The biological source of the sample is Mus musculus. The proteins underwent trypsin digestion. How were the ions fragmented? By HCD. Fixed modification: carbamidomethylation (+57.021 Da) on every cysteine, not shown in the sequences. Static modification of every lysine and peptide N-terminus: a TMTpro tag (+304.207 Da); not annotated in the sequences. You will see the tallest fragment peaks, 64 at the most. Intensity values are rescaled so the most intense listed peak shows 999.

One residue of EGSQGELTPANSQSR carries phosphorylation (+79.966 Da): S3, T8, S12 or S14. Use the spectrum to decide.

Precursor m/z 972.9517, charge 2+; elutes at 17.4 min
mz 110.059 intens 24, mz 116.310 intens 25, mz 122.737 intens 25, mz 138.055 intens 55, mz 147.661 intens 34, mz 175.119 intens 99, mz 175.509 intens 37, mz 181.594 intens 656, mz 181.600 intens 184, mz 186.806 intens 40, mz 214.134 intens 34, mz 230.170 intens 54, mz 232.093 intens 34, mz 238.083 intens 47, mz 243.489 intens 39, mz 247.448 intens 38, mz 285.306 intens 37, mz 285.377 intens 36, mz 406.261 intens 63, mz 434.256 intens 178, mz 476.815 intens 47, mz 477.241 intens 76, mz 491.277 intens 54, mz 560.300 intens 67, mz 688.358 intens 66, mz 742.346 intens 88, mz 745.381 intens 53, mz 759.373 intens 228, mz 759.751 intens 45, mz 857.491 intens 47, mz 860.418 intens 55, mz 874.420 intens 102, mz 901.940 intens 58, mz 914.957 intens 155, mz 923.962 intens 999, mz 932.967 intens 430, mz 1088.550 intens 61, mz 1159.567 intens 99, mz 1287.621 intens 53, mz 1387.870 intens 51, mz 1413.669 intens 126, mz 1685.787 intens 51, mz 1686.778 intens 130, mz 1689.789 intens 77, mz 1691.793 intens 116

Putting the modification on S3 matches y8 at 860.418, y11 at 1159.567 and y12 at 1287.621; putting it on T8 does not. Localization to S3 is in line with y4 at 477.241, y7 at 759.373 and y11 at 1159.567; localization to S12 is not. Putting the modification on S3 matches y4 at 477.241, y7 at 759.373 and y11 at 1159.567; putting it on S14 does not. The site of modification is S3; the peptide is EGS[Phospho]QGELTPANSQSR.

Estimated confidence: 0.99
Matched peaks:
  175.119 y1
  406.261 a1
  434.256 b1
  477.241 y4
  491.277 b2
  560.300 b3-H3PO4
  688.358 b4-H3PO4
  742.346 y7-NH3
  745.381 b5-H3PO4
  759.373 y7
  860.418 y8
  874.420 b6-H3PO4
  923.962 precursor-H3PO4++
  1088.550 b8-H3PO4
  1159.567 y11
  1287.621 y12
  1413.669 y14-H3PO4